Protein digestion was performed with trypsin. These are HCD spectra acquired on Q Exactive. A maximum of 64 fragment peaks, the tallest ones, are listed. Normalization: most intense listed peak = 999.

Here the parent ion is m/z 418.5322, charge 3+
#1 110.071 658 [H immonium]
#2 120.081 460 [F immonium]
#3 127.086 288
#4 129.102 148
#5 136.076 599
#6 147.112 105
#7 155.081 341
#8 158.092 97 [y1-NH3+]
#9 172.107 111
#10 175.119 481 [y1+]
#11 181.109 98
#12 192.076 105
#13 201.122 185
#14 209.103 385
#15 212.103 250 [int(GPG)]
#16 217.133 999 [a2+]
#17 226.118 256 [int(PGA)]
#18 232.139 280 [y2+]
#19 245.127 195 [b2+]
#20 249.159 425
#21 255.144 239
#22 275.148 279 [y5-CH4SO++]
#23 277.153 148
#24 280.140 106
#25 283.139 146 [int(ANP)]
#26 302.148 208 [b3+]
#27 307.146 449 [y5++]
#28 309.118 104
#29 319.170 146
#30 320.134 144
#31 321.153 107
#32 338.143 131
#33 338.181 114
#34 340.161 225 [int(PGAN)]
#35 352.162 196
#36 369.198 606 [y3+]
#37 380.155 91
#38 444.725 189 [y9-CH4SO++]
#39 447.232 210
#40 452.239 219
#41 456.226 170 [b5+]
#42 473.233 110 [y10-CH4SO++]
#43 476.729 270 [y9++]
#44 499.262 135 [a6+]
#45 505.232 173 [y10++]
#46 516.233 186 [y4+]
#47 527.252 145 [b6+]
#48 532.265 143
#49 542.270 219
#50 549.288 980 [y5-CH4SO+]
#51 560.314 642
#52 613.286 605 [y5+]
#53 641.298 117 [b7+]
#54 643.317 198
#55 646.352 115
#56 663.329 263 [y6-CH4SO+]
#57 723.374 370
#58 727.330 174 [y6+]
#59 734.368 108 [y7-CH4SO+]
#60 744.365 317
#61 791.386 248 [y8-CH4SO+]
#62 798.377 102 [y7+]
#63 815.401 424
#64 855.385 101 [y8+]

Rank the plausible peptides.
{"PFGPGANPM(ox)HGR": "very high, 99%"}

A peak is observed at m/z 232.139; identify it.
The ion observed at m/z 232.139 is y2+. It represents the last 2 residues (GR), charge 1+.

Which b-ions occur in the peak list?
b2, b3, b5, b6 and b7.

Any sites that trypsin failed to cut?
Count: 0.